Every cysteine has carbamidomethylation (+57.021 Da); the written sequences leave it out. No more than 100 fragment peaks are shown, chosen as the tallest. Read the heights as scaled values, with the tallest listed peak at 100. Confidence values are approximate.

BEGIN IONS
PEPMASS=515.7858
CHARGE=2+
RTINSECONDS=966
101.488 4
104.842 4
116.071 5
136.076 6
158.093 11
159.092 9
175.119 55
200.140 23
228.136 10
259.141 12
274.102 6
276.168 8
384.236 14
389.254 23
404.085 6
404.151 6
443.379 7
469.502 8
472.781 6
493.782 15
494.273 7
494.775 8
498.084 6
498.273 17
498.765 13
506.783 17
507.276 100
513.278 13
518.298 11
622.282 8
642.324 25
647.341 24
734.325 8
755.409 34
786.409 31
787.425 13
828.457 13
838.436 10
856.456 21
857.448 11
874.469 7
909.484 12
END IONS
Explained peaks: 175.119 (y1), 276.168 (y2), 389.254 (y3), 518.298 (y4), 647.341 (y5), 228.136 (b2), 384.236 (b3), 513.278 (b4), 642.324 (b5), 755.409 (b6), 856.456 (b7), 158.093 (y1-NH3), 259.141 (y2-NH3), 786.409 (y6-NH3), 838.436 (b7-H2O), 200.140 (a2), 828.457 (a7), 506.783 (p-H2O++), 507.276 (p-NH3++)
Match: NLREELTR (confidence 0.99)
PTMs: none | Elemental formula: C42H75N15O15 | Intensity explained: 70% | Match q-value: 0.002 | From protein: Band 4.1-like protein 5 (EPB41L5, Q9HCM4) | Position in protein: 129-136 | Termini: one end was not made by the enzyme | Residues whose order the peaks leave open: N1-L2

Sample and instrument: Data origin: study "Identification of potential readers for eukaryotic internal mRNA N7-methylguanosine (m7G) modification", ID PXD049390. The sample is from Homo sapiens. The sample: strain: HepG2; material: cell lysate; extract: biotinylated RNA probe streptavidin pull-down; fraction: gel band 05. The protein sample was treated with trypsin for digestion. The mass spectrometer used for acquisition was Orbitrap Fusion Lumos.